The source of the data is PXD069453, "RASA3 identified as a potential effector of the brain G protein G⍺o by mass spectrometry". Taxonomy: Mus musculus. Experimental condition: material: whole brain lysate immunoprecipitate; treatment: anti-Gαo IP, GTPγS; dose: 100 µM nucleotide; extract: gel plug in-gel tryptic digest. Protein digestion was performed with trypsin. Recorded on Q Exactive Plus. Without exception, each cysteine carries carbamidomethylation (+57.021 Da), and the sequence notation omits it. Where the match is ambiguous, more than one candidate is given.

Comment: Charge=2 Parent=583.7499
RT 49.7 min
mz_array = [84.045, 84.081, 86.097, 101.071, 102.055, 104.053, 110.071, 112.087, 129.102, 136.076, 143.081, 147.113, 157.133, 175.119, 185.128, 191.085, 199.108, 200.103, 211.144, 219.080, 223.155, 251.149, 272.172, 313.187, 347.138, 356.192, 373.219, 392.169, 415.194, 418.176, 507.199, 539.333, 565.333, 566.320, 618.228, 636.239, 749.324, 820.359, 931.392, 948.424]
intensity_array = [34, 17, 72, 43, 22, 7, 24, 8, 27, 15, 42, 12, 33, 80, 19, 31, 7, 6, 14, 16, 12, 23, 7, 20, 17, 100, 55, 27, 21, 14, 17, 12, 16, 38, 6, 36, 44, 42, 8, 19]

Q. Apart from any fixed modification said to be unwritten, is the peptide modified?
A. No, there is none to report.

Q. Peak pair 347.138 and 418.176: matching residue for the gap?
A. Spacing 71.038 -> alanine (A), residue mass 71.037.

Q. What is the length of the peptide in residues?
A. 10 residues long.

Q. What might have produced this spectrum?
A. SMQAIEDCGR
Assignment confidence: confident, 99%

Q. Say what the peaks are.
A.
84.045 → imm. E-H2O
86.097 → imm. L/I
101.071 → imm. Q
102.055 → imm. E
104.053 → imm. M
112.087 → imm. R-NH3
157.133 → AI-CO internal
175.119 → y1
185.128 → AI internal
191.085 → a2
200.103 → QA internal
219.080 → b2
313.187 → QAI internal
347.138 → b3
392.169 → y3
418.176 → b4
507.199 → y4
618.228 → y5-H2O
636.239 → y5
749.324 → y6
820.359 → y7
931.392 → y8-NH3
948.424 → y8